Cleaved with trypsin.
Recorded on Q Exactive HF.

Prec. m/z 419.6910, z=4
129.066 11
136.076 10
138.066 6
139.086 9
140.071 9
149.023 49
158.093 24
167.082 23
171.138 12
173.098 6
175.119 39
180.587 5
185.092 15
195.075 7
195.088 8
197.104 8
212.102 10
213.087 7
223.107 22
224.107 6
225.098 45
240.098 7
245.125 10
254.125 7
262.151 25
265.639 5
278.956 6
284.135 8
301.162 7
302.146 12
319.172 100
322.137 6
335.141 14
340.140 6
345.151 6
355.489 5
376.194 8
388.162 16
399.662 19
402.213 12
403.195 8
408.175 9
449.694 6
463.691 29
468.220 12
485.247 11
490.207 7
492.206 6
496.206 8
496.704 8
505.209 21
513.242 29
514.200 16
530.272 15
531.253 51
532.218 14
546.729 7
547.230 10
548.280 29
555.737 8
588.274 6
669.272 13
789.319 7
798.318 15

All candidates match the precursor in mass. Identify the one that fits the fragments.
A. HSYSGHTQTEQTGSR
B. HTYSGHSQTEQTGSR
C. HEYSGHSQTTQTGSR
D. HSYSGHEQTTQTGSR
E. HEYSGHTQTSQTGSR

D, peptide HSYSGHEQTTQTGSR. How many b and y ions match? 10 for A, 5 for B, 7 for C, 12 for D and 4 for E.

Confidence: 99%
Explained peaks: y(3)+ (319.172); y(5)-NH3+ (531.253); b(2)+ (225.098); y(1)+ (175.119); y(5)+ (548.280); b(8)++ (463.691); y(2)+ (262.151); y(1)-NH3+ (158.093); b(9)-H2O++ (505.209); b(7)++ (399.662); b(3)+ (388.162); b(5)-H2O+ (514.200); b(7)+ (798.318); y(5)-H2O+ (530.272); b(5)+ (532.218); b(6)++ (335.141); b(6)+ (669.272); y(3)-NH3+ (302.146); y(4)-H2O+ (402.213); y(2)-NH3+ (245.125); imm. Y (136.076); internal GH (195.088); b(10)-H2O++ (555.737); a(2)+ (197.104); y(4)-NH3+ (403.195); y(3)-H2O+ (301.162); y(5)-H2O++ (265.639)